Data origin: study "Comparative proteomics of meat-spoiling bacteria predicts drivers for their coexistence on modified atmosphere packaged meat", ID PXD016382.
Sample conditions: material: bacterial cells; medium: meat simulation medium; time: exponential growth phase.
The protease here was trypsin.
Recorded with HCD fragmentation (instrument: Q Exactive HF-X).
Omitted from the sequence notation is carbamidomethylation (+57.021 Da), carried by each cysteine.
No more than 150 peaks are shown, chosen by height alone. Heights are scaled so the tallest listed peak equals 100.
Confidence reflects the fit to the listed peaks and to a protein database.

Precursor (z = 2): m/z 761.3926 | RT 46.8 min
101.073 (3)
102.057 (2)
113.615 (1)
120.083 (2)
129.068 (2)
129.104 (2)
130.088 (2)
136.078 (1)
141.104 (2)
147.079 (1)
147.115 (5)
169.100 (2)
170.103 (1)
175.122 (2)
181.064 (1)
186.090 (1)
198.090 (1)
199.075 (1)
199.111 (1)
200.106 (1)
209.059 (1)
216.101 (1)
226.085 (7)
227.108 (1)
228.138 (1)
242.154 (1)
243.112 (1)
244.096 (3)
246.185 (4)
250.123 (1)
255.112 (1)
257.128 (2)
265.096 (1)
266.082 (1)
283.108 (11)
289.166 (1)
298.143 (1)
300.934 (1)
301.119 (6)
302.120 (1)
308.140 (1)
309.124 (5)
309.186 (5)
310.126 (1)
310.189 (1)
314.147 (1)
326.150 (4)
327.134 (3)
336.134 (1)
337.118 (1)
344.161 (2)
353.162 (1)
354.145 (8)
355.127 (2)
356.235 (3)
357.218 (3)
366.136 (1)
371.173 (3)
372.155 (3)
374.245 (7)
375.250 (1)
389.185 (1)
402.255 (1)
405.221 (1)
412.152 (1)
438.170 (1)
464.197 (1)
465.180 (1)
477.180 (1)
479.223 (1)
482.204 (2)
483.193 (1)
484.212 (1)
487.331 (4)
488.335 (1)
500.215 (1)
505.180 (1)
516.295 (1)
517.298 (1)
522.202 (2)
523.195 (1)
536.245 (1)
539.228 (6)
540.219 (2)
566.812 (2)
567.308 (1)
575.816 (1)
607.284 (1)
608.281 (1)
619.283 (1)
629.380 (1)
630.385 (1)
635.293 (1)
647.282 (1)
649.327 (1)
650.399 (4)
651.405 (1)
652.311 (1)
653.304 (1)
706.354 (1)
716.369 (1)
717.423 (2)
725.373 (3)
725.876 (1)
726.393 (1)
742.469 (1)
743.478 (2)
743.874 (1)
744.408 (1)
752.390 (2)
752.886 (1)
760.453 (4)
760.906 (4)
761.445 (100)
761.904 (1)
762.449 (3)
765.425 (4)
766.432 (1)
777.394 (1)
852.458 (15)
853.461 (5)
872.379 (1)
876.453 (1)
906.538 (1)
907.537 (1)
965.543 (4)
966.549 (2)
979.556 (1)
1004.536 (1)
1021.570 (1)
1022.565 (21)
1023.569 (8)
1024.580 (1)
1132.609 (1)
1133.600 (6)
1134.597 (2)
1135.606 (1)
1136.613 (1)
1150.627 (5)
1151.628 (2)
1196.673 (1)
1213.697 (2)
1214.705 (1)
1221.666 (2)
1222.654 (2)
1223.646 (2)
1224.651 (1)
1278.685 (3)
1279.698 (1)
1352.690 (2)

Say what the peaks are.
- y1 +K, 147.115
- y2 +V, 246.185
- y3 +Q, 374.245
- y4 +I, 487.331
- y5 +Y, 650.399
- y6 +D, 765.425
- y7 +S, 852.458
- y8 +L, 965.543
- y9 +G, 1022.565
- y10 +Q, 1150.627
- y10(2+), 575.816
- y11 +A, 1221.666
- y12 +G, 1278.685
- b2 +EN, 244.096
- b3 +G, 301.119
- b4 +A, 372.155
- b5 +Q, 500.215
- b9, 872.379
- y1-18, 129.104
- y1-17, 130.088
- y3-18, 356.235
- y3-17, 357.218
- y10-18, 1132.609
- y10-17, 1133.600
- y10-18(2+), 566.812
- b2-18, 226.085
- b3-18, 283.108
- b4-18, 354.145
- b4-17, 355.127
- b5-18, 482.204
- b5-17, 483.193
- b6-18, 539.228
- b7-18, 652.311
- b7-17, 653.304
- a1, 102.057
- a2, 216.101
- a4, 344.161
- precursor-18(2+), 752.390
- internal-GA, 129.068
- internal-QG, 186.090
- internal-AQ, 200.106
- internal-QV, 228.138
- internal-IQ, 242.154
- internal-NGA, 243.112
- internal-GAQ, 257.128
- internal-SDY, 366.136
- internal-NGAQ, 371.173
- internal-YIQ, 405.221
- internal-LSDY, 479.223
- imm Q, 101.073
- imm Y, 136.078
- b3 isotope, 302.120
- y3 isotope, 375.250
- y4 isotope, 488.335
- y5 isotope, 651.405
- precursor-18(2+) isotope, 752.886
- y6 isotope, 766.432
- y7 isotope, 853.461
- y8 isotope, 966.549
- y9 isotope, 1023.569
- y9 2nd isotope, 1024.580
- y10-17 isotope, 1134.597
- y10-17 2nd isotope, 1135.606
- y10-17 3rd isotope, 1136.613
- y10 isotope, 1151.628
- y12 isotope, 1279.698

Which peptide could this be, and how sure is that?
ENGAQGLSDYIQVK - confident, 99%

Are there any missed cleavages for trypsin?
It has none.

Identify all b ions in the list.
b2, b3, b4, b5 and b9.

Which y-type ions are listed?
y1, y2, y3, y4, y5, y6, y7, y8, y9, y10, y11 and y12.

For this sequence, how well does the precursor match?
theoretical_mz=761.3808; error=+15.5 ppm.